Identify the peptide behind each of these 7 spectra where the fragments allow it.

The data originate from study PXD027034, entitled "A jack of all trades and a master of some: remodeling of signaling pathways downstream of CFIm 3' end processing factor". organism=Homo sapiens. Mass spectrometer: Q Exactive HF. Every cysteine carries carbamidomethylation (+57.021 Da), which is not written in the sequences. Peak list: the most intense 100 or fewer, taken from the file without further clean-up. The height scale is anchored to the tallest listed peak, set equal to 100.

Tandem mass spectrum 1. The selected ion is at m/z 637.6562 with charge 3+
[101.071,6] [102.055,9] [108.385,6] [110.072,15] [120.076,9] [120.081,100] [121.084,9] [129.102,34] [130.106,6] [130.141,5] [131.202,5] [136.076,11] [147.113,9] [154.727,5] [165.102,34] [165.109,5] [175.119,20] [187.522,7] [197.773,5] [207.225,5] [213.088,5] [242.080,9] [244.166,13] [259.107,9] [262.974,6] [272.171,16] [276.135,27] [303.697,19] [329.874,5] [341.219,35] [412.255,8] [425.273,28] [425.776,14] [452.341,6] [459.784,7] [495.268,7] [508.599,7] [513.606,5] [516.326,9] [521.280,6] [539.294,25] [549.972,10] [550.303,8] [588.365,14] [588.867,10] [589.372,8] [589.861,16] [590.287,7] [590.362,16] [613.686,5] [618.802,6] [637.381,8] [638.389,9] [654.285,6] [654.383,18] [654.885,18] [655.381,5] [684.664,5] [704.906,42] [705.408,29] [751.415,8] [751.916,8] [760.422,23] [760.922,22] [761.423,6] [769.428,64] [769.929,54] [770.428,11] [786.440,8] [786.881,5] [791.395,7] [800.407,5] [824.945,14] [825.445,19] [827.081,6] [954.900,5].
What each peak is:
| m/z | ion |
|---|---|
| 175.119 | y1 |
| 272.171 | y2 |
| 425.273 | y7++ |
| 276.135 | b2 |
| 459.784 | y8-H3PO4++ |
| 516.326 | y9-H3PO4++ |
| 589.861 | y10-H3PO4++ |
| 654.383 | y11-H3PO4++ |
| 704.906 | y12-H3PO4++ |
| 769.428 | y13-H3PO4++ |
| 259.107 | b2-NH3 |
| 101.071 | imm Q |
| 102.055 | imm E |
| 120.081 | imm F |
| 121.084 | imm F isotope |
| 425.776 | y7++ isotope |
| 590.362 | y10-H3PO4++ isotope |
| 654.885 | y11-H3PO4++ isotope |
| 655.381 | y11-H3PO4++ 2nd isotope |
| 705.408 | y12-H3PO4++ isotope |
| 769.929 | y13-H3PO4++ isotope |
| 770.428 | y13-H3PO4++ 2nd isotope |
Call: FQETEFLS(+79.97)PPRKVPR
Estimated confidence: secure, 99%
Precursor error: +0.8 ppm; Backbone bonds with an ion: 4 of 14; Measured neutral mass: 1909.947 Da

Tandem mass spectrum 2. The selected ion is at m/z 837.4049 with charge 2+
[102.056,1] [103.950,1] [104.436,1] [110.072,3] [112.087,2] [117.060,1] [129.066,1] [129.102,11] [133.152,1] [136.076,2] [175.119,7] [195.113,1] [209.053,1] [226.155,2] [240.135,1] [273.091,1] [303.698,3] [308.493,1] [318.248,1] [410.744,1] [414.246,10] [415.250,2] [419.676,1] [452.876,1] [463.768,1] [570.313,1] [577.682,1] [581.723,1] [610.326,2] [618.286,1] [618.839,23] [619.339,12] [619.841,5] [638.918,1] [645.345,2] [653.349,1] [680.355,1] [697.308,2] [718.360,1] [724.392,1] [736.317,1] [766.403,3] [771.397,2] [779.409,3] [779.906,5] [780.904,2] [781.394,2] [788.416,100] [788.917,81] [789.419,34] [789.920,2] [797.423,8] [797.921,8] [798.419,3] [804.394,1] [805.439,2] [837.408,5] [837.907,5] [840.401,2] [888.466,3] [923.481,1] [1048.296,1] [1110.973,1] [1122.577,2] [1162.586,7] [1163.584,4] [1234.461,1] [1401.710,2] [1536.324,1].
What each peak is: nothing assigned
Call: unknown
Measured neutral mass: 1672.795 Da

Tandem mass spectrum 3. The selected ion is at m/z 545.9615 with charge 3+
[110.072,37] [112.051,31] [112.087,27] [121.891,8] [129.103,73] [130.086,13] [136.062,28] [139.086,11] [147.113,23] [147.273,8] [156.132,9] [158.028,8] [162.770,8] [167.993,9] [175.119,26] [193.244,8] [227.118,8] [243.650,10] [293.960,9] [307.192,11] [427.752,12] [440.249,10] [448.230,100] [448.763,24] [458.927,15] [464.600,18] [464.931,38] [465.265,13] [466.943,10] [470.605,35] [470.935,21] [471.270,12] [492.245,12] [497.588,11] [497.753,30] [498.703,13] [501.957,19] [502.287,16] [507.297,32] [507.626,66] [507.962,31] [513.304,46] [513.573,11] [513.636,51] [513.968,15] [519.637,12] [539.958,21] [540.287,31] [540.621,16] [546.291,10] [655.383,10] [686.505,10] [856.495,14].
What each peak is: nothing assigned
Call: no reliable match
Measured neutral mass: 1634.863 Da

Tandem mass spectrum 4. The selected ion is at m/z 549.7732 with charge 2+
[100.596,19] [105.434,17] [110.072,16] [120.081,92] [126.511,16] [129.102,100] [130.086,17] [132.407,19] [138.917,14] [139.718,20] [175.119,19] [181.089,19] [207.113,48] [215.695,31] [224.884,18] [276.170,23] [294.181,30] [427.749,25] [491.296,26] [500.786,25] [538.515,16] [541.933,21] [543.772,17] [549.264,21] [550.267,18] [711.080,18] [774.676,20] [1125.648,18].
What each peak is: nothing assigned
Call: unidentified
Measured neutral mass: 1097.532 Da

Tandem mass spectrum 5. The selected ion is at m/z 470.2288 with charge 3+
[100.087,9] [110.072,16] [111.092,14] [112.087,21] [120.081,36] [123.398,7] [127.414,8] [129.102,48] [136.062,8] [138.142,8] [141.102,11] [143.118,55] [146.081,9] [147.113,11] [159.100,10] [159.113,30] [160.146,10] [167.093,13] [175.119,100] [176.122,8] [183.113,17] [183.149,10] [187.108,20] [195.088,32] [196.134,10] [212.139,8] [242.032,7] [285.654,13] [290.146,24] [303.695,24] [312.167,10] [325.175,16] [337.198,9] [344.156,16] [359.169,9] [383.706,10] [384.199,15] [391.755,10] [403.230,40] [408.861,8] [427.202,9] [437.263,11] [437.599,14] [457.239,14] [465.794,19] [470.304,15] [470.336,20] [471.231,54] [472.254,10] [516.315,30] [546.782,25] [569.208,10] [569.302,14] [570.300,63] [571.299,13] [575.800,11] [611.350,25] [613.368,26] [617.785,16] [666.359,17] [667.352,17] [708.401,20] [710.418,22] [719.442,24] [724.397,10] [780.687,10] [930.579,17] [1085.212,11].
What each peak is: nothing assigned
Call: unidentified
Measured neutral mass: 1407.665 Da

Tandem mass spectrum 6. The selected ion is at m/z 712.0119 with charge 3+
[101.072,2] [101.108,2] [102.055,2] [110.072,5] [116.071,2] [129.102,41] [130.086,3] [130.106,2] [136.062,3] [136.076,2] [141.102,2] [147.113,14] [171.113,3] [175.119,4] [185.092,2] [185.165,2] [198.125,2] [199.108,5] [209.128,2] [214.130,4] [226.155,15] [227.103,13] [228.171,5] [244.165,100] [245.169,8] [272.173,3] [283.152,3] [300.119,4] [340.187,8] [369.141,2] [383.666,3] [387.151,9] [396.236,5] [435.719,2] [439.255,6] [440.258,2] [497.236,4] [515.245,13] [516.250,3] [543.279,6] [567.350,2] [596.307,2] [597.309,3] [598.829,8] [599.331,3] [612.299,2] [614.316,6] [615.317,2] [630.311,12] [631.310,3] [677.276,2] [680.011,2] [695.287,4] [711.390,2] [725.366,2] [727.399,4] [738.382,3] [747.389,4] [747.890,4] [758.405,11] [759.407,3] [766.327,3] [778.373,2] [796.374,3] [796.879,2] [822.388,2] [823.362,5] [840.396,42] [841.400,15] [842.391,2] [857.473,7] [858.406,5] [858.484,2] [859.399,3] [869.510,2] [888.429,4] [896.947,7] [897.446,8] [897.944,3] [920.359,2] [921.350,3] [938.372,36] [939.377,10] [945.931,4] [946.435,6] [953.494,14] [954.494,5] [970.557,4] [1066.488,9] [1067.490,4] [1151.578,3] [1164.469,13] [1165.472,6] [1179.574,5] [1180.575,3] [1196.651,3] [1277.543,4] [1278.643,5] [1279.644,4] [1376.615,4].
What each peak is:
| m/z | ion |
|---|---|
| 147.113 | y1 |
| 244.165 | y2 |
| 543.279 | y5 |
| 630.311 | y6 |
| 758.405 | y7 |
| 857.473 | y8 |
| 970.557 | y9 |
| 1196.651 | y11 |
| 598.829 | y11++ |
| 214.130 | b2 |
| 695.287 | b6 |
| 766.327 | b7 |
| 383.666 | b7++ |
| 938.372 | b9 |
| 1164.469 | b11 |
| 1277.543 | b12 |
| 1376.615 | b13 |
| 796.374 | b15++ |
| 945.931 | b18++ |
| 129.102 | y1-H2O |
| 130.086 | y1-NH3 |
| 226.155 | y2-H2O |
| 612.299 | y6-H2O |
| 283.152 | b3-H3PO4 |
| 396.236 | b4-H3PO4 |
| 597.309 | b6-H3PO4 |
| 677.276 | b6-H2O |
| 725.366 | b8-H3PO4 |
| 840.396 | b9-H3PO4 |
| 920.359 | b9-H2O |
| 921.350 | b9-NH3 |
| 1066.488 | b11-H3PO4 |
| 1179.574 | b12-H3PO4 |
| 1278.643 | b13-H3PO4 |
| 747.389 | b15-H3PO4++ |
| 896.947 | b18-H3PO4++ |
| 185.092 | internal-SP |
| 199.108 | internal-PE-CO |
| 227.103 | internal-PE |
| 228.171 | internal-VK |
| 300.119 | internal-PSD |
| 340.187 | internal-PEI |
| 387.151 | internal-SPSD |
| 439.255 | internal-PEIV |
| 567.350 | internal-PEIVK |
| 101.108 | imm K |
| 102.055 | imm E |
| 130.106 | y1-H2O isotope |
| 245.169 | y2 isotope |
| 440.258 | internal-PEIV isotope |
| 599.331 | y11++ isotope |
| 631.310 | y6 isotope |
| 747.890 | b15-H3PO4++ isotope |
| 759.407 | y7 isotope |
| 796.879 | b15++ isotope |
| 841.400 | b9-H3PO4 isotope |
| 842.391 | b9-H3PO4 2nd isotope |
| 858.484 | y8 isotope |
| 897.446 | b18-H3PO4++ isotope |
| 897.944 | b18-H3PO4++ 2nd isotope |
| 939.377 | b9 isotope |
| 946.435 | b18++ isotope |
| 1067.490 | b11-H3PO4 isotope |
| 1165.472 | b11 isotope |
| 1180.575 | b12-H3PO4 isotope |
| 1279.644 | b13-H3PO4 isotope |
Call: RGS(+79.97)LSNAGDPEIVKSPSDPK
Estimated confidence: probable, 95%
Precursor error: +1.7 ppm; Backbone bonds with an ion: 11 of 19; Measured neutral mass: 2133.014 Da

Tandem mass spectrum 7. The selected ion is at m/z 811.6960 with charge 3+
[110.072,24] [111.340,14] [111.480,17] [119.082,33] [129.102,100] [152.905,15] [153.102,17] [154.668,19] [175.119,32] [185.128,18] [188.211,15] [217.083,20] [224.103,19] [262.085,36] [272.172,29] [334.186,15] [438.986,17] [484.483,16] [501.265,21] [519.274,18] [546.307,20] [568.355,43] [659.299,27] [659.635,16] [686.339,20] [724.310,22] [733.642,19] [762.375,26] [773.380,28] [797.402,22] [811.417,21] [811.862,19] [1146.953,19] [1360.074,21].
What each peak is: nothing assigned
Call: no confident match
Measured neutral mass: 2432.066 Da